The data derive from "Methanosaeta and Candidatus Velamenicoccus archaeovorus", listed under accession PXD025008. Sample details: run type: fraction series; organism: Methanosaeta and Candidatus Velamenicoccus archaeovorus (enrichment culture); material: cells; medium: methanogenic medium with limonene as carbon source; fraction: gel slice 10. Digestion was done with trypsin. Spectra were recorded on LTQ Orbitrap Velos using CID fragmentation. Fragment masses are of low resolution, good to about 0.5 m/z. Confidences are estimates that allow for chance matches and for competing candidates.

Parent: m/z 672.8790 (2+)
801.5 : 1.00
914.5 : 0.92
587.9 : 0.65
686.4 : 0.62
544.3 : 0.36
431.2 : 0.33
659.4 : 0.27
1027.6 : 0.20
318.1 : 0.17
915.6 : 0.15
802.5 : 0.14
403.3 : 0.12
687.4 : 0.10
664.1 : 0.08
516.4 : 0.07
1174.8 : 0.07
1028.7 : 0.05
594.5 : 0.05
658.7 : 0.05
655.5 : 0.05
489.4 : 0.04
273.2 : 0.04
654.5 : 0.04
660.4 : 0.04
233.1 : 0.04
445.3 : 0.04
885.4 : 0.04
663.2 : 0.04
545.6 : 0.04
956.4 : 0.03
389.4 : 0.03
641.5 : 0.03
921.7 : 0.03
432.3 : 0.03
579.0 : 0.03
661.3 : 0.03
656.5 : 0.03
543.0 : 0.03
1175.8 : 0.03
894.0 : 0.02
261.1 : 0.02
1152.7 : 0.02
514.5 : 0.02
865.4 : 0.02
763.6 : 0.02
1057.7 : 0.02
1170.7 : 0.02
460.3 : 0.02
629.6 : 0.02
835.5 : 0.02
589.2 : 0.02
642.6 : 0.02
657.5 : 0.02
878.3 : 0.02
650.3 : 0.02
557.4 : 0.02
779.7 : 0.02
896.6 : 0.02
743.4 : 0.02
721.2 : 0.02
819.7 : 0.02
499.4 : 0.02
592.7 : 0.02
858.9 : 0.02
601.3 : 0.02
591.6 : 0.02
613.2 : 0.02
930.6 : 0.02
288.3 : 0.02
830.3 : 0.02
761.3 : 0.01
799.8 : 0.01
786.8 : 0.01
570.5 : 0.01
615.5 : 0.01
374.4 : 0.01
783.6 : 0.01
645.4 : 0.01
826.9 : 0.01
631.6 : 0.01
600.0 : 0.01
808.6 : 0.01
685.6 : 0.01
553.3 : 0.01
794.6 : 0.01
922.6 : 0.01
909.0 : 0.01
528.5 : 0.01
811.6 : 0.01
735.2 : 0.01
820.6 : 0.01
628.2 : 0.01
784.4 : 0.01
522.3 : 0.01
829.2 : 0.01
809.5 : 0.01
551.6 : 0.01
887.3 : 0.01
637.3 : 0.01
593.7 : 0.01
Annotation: 389.4 y3; 460.3 y4; 686.4 y6; 801.5 y7; 914.5 y8; 1027.6 y9; 514.5 y9++; 1174.8 y10; 587.9 y10++; 318.1 b3; 431.2 b4; 544.3 b5; 659.4 b6; 885.4 b8; 956.4 b9; 1057.7 b10; 1170.7 b11; 641.5 b6-H2O; 1152.7 b11-H2O; 403.3 a4; 516.4 a5; 664.1 parent-H2O++; 432.3 b4 M+1; 660.4 b6 M+1; 687.4 y6 M+1; 802.5 y7 M+1; 915.6 y8 M+1; 1028.7 y9 M+1; 1175.8 y10 M+1
Putative IDs:
1) AVFIIDPEATIR (99%)
Molecular formula: C62H101N15O18 | Theoretical neutral mass: 1343.7449 Da | Mass error: -1.1 ppm | Share of listed intensity explained: 80% | Cleavages seen: 9 of 11 | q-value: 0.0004 | Order not shown by the fragments: A1-V2, P7-E8